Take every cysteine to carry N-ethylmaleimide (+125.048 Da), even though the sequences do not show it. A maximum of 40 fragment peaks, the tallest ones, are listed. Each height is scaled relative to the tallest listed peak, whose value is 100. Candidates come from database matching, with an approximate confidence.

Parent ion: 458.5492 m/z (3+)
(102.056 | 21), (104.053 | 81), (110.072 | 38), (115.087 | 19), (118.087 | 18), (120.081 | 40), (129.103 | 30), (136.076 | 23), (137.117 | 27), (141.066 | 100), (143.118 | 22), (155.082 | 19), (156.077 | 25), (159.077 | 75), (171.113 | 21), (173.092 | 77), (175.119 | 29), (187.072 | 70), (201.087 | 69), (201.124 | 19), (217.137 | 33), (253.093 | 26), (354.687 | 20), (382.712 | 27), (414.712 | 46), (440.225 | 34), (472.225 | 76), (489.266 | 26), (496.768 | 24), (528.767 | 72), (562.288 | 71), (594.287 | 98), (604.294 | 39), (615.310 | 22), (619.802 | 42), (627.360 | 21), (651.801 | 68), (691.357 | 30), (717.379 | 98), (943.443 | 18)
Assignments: y1 +R at 175.119, y5 at 691.357, y6++ +H at 414.712, y7 +D at 943.443, y7++ at 472.225, y8++ +I at 528.767, y9++ +M at 594.287, y10++ +D at 651.801, b2 +AD at 187.072, y5-CH4SO at 627.360, y6-CH4SO++ at 382.712, y7-CH4SO++ at 440.225, y8-CH4SO++ at 496.768, y9-CH4SO++ at 562.288, y10-CH4SO++ at 619.802, a2 at 159.077, internal-DH at 253.093, Imm-M at 104.053, Imm-H at 110.072
Sequences that fit: {"ADMIDHQQLM[Oxidation]R": "firm, 99%"}
Explained intensity: 55%
Backbone bonds with an ion: 7 of 10
Taxon: Drosophila melanogaster
Neutral mass: 1372.626 Da

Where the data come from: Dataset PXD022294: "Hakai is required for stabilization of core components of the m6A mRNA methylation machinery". Organism(s): Drosophila melanogaster. The sample: strain: S2R+; material: cells; silac mix: Hakai knockdown (heavy) vs lacZ control knockdown (light), forward. Enzymatic digestion was performed using trypsin. Which instrument and fragmentation? Q Exactive Plus and HCD.